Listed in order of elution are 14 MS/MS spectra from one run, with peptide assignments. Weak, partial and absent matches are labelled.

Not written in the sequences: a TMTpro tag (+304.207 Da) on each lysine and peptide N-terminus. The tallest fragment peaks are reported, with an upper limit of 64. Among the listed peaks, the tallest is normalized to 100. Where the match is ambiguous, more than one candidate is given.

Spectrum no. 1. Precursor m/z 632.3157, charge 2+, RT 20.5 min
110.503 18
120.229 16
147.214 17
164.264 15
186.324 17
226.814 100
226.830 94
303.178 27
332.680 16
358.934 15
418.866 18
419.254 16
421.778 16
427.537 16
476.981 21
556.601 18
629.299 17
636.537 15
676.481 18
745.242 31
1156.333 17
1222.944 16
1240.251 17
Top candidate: NTDNPDQR
Probability correct: 60%
Assigned peaks:
303.18 y2
629.30 y5
419.25 b1

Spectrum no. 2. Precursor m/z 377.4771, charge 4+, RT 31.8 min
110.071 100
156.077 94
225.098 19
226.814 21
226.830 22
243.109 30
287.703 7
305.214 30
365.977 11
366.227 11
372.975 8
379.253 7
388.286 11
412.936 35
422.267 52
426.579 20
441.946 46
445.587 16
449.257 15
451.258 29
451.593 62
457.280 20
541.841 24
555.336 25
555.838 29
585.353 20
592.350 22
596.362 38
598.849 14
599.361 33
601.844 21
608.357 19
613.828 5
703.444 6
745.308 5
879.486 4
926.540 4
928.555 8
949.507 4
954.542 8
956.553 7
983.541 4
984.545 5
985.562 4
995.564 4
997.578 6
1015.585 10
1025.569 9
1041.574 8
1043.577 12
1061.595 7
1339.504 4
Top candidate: LREKESH
Probability correct: 80%
Assigned peaks:
110.07 imm(H)
156.08 y1
422.27 b5^3
243.11 y2
305.21 tag ion
225.10 y2-H2O
372.98 prec-H2O^4
287.70 b2^2
379.25 b4^3
703.44 b3

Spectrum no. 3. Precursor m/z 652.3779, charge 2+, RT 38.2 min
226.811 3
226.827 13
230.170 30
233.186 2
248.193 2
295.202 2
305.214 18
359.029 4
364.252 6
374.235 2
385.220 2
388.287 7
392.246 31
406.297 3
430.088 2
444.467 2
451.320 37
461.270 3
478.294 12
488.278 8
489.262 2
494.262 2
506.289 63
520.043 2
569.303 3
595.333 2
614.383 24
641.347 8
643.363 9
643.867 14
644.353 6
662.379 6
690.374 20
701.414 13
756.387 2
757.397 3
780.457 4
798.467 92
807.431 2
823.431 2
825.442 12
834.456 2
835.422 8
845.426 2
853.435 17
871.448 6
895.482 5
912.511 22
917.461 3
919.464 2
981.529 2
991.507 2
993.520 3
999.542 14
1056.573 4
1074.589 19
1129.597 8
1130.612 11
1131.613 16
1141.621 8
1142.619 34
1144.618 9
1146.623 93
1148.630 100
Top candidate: not identified

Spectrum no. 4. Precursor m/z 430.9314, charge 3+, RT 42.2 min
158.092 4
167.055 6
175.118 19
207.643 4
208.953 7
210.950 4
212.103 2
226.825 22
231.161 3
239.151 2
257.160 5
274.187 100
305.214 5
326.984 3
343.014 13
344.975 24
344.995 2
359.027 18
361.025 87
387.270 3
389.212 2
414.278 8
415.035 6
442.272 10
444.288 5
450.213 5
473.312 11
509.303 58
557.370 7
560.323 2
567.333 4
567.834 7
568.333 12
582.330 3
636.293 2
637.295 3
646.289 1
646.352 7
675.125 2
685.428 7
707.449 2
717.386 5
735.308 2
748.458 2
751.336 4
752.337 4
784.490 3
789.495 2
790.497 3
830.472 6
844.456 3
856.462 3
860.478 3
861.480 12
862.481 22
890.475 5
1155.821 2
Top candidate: RIAGVTDVR
Probability correct: 95%
Assigned peaks:
274.19 y2
509.30 b7^2
175.12 y1
685.43 b4-NH3
557.37 b2-NH3
646.35 y6
830.47 y8
717.39 y7
305.21 tag ion
257.16 y2-NH3
158.09 y1-NH3
231.16 b1^2
784.49 b5-NH3
389.21 y3

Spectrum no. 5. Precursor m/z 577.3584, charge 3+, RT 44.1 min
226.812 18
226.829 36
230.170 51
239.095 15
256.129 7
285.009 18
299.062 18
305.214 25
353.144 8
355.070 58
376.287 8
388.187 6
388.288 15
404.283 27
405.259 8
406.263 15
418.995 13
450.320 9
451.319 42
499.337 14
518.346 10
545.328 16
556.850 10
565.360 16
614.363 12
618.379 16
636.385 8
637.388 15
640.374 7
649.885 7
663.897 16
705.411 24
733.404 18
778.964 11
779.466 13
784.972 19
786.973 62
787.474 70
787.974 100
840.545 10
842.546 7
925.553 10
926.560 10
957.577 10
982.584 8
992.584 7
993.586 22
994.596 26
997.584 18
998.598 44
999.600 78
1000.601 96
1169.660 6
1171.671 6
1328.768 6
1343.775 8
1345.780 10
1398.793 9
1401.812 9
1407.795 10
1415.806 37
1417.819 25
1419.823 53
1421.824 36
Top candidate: VVDDKNK
Probability correct: 90%
Assigned peaks:
451.32 y1
404.28 b1
305.21 tag ion
705.41 a4
733.40 b4
663.90 y6^2
618.38 b3
565.36 y2
499.34 y3^2
614.36 y5^2
556.85 y4^2
376.29 a1
640.37 b6^2

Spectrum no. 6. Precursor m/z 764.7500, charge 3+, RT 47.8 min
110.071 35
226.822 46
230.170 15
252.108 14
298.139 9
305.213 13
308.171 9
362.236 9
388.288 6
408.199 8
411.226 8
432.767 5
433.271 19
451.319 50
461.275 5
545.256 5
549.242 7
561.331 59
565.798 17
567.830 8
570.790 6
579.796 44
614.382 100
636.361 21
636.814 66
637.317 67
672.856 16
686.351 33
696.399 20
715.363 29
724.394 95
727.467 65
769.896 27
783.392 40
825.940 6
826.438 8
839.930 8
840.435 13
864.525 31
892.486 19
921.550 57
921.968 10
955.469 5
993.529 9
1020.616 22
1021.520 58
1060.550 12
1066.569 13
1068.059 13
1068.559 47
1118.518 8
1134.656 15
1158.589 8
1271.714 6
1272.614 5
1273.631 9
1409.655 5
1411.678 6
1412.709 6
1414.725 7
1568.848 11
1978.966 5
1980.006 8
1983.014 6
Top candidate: GAQYPAEHNVGHLYK
Probability correct: 99%
Assigned peaks:
614.38 y2
724.39 b4
637.32 b9^2 isotope
636.81 b9^2
727.47 y3
561.33 b3
1021.52 b7
921.55 y5
451.32 y1
579.80 b8^2
783.39 b12^2
110.07 imm(H)
686.35 b10^2
864.53 y4
1020.62 y6
636.36 y8^2
696.40 a4
892.49 b6
433.27 b2
1134.66 y7
252.11 HN internal
840.44 b13^2 isotope
305.21 tag ion
1568.85 y11
921.97 y13-NH3^2
298.14 PAE internal
993.53 a7
362.24 b1
308.17 GHL internal
567.83 y7^2
839.93 b13^2
1158.59 b8
408.20 HNVG internal
549.24 PAEHN internal
570.79 b8-H2O^2
1271.71 y8
461.28 y5^2
432.77 y4^2

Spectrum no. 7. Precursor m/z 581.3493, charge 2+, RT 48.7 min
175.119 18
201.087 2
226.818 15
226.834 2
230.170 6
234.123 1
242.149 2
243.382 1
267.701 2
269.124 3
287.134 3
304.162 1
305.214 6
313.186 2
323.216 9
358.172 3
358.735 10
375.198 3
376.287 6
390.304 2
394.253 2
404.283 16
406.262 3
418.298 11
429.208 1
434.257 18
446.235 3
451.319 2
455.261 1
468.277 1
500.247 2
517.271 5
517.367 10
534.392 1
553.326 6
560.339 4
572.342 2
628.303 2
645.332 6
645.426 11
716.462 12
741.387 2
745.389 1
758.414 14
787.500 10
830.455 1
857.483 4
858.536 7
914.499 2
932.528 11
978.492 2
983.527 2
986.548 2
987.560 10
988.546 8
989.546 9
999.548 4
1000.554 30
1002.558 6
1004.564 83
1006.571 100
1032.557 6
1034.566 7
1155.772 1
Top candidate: VLQAAAER
Probability correct: 99%
Assigned peaks:
175.12 y1
404.28 b1
758.41 y7
716.46 b4
645.43 b3
517.37 b2
787.50 b5
858.54 b6
645.33 y6
376.29 a1
305.21 tag ion
517.27 y5
375.20 y3
287.13 y2-NH3
358.17 y3-NH3
446.24 y4
313.19 LQA internal
572.34 prec-H2O^2
500.25 y5-NH3
741.39 y7-NH3
628.30 y6-NH3
429.21 y4-NH3
304.16 y2

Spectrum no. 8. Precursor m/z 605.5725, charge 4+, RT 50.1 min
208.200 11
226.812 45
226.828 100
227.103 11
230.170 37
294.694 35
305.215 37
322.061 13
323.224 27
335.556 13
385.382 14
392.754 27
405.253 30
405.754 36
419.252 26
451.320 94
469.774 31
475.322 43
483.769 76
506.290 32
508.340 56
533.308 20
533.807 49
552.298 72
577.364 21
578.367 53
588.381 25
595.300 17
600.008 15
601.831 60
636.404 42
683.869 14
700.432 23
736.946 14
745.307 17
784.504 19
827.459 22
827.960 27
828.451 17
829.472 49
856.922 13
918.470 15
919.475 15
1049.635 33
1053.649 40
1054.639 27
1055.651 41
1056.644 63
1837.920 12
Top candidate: VRNEYHVYMTDAQGK
Probability correct: 95%
Assigned peaks:
451.32 y1
483.77 b5^2
552.30 b6^2
601.83 b7^2
508.34 y2
636.40 y3
305.22 tag ion
595.30 b12^3
856.92 b11^2

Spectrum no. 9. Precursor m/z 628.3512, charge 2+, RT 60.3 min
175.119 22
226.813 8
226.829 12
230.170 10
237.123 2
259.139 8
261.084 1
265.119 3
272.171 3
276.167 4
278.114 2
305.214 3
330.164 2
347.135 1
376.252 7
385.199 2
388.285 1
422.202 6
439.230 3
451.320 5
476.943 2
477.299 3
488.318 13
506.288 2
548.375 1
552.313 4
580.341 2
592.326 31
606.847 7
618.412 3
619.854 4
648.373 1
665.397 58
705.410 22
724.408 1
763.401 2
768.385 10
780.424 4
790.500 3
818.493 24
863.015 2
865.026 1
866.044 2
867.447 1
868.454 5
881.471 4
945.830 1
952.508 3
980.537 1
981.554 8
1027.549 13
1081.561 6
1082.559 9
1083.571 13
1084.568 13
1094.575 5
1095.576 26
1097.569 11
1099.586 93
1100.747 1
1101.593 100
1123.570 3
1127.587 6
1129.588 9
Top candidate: SNFDVLTR
Probability correct: 65%
Assigned peaks:
175.12 y1
488.32 y4
768.39 b4
259.14 y2-NH3
276.17 y2
305.21 tag ion
506.29 b2
867.45 b5
980.54 b6

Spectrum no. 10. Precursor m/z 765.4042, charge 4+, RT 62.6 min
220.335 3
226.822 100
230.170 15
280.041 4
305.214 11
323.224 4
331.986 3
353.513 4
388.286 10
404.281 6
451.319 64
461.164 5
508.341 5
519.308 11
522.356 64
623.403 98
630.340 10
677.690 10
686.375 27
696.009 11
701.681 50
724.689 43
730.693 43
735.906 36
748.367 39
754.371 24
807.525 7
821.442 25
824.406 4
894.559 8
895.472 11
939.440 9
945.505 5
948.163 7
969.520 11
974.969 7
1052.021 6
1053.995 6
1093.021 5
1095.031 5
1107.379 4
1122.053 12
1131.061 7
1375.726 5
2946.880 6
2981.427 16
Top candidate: VDSSMNKVGNFM(ox)DDSAITAK
Probability correct: 65%
Next best: VDSSM(ox)NKVGNFMDDSAITAK 25%
The fragments leave the site open.
Assigned peaks for the first candidate:
623.40 y3
451.32 y1
522.36 y2
305.21 tag ion
519.31 b2
894.56 y6
807.53 y5
404.28 b1
824.41 b5

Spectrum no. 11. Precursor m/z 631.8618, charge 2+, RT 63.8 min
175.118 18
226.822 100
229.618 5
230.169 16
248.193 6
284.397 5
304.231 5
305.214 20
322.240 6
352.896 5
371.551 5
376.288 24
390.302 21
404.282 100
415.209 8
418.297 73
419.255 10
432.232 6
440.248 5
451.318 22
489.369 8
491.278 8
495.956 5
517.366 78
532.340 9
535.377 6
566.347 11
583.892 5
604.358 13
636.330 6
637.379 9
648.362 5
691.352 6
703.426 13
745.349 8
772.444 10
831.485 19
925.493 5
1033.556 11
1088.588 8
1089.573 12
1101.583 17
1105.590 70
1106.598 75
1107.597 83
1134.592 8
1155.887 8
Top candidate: GELVQWAR
Probability correct: 50%
Assigned peaks:
305.21 tag ion
831.49 b5
175.12 y1
604.36 b3
703.43 b4
772.44 y6
491.28 b2
1088.59 b7
415.21 y3-NH3
432.23 y3

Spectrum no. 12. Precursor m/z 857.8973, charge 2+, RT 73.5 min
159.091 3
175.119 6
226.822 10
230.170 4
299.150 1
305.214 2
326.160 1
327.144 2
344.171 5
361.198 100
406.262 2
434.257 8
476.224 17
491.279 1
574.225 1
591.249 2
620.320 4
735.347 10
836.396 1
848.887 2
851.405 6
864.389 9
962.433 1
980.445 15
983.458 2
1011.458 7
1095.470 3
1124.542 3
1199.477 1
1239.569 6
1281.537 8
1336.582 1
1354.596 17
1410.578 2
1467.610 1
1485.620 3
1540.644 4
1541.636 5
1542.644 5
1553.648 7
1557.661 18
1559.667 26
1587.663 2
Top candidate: EGEDEFLDDWR
Probability correct: 99%
Assigned peaks:
361.20 y2
1354.60 b9
476.22 y3
980.45 y7
735.35 b4
864.39 b5
1281.54 y10
434.26 b1
1011.46 b6
1239.57 b8
851.41 y6
175.12 y1
344.17 y2-NH3
620.32 b3
159.09 imm(W)
1095.47 y8
1124.54 b7
983.46 a6
848.89 prec-H2O^2
591.25 y4
305.21 tag ion
406.26 a1
491.28 b2
962.43 y7-H2O
574.23 y4-NH3
1336.58 b9-H2O
836.40 a5

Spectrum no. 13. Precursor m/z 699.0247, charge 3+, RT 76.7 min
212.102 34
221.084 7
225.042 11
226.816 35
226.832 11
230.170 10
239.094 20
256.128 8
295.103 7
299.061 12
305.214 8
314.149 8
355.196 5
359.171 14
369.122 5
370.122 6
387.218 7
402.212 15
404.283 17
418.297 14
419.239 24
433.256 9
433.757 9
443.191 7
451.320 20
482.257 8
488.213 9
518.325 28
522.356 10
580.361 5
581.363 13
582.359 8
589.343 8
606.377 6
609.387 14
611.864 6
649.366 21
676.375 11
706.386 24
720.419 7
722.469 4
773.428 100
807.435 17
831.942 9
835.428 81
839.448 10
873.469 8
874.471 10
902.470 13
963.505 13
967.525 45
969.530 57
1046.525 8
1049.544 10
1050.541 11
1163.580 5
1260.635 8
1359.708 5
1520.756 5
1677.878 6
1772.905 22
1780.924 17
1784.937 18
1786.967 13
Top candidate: VNMGEPNFEPSAVPFR
Probability correct: 99%
Assigned peaks:
773.43 y7
835.43 b5
518.33 b2
419.24 y3
706.39 b4
649.37 b3
807.44 a5
404.28 b1
402.21 y3-NH3
359.17 PNF internal
902.47 y8
676.38 y6
1050.54 y9 isotope
1049.54 y9
488.21 EPNF internal
305.21 tag ion
1260.64 y11
589.34 y5
256.13 PSA internal
1046.53 b7
387.22 y7^2
355.20 PSAV internal
1163.58 y10
Looks chimeric with: SLTNDQIVEALSAK (3+, m/z 699.74): y1 451.32, y2 522.36, b3 606.38, y3 609.39, b4 720.42, y4 722.47, b6 963.51

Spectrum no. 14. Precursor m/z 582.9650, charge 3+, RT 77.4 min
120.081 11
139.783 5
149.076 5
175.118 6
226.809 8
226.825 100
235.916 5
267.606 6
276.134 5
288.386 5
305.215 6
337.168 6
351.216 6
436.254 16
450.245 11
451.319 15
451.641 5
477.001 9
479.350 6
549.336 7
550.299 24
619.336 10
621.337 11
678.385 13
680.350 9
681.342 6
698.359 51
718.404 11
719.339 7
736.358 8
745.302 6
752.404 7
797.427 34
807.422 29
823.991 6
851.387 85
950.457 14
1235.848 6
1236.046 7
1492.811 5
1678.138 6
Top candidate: MNADDVVFTFQR
Probability correct: 99%
Assigned peaks:
851.39 b5
698.36 y5
797.43 y6
550.30 b2
436.25 b1
950.46 b6
120.08 imm(F)
621.34 b3
450.25 y3
680.35 y5-H2O
736.36 b4
719.34 b4-NH3
681.34 y5-NH3
305.22 tag ion
175.12 y1
276.13 FQ internal

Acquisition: Cleavage enzyme: trypsin. Instrument = Orbitrap Fusion Lumos.